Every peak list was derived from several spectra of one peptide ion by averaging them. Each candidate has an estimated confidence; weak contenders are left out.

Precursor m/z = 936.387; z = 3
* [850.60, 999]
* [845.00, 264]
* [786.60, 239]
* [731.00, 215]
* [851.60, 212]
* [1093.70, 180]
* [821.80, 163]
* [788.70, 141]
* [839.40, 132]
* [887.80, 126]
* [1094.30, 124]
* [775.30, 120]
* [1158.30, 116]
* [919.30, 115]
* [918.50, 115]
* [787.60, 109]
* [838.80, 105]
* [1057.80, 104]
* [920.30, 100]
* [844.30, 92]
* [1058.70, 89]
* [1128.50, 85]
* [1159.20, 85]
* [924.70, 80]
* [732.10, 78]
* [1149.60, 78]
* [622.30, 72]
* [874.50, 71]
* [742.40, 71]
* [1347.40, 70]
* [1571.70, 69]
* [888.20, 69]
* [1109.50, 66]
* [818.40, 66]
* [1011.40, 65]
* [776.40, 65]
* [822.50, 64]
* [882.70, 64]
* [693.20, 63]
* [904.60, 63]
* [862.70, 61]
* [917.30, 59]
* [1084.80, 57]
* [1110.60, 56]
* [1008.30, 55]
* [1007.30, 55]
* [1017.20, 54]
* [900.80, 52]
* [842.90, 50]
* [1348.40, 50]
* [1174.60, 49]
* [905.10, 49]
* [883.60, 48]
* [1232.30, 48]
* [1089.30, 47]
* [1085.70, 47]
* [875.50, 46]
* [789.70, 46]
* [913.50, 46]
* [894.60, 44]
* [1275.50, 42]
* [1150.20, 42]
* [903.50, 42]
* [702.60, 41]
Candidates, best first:
- C(+39.99)DPHEATC(+57.02)YDDGKTYHVGEQWQK (0.99)
Calculated monoisotopic mass: 2806.1388 Da
Bond coverage: 11 of 22
Species: Rattus norvegicus
Order not fixed by the main ion series: C1-D2, P3-H4, T7-D10, G12-T14, G18-Q22
What each peak is:
ion	m/z
y21(3+)	850.60
y12(2+)	731.00
y18(2+)	1093.70
y13(2+)	788.70
b22(3+)	887.80
y6	775.30
y19(2+)	1158.30
y15-18(2+)	918.50
y17(2+)	1057.80
b5	622.30
y7	874.50
b11	1347.40
y8	1011.40
y6 13C	776.40
b6	693.20
b11 13C	1348.40
y9	1174.60
b10	1232.30
y7 13C	875.50

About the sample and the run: Sample from Rattus norvegicus. Fragmentation was done with CID. Fragment masses are of low resolution, good to about 0.5 m/z.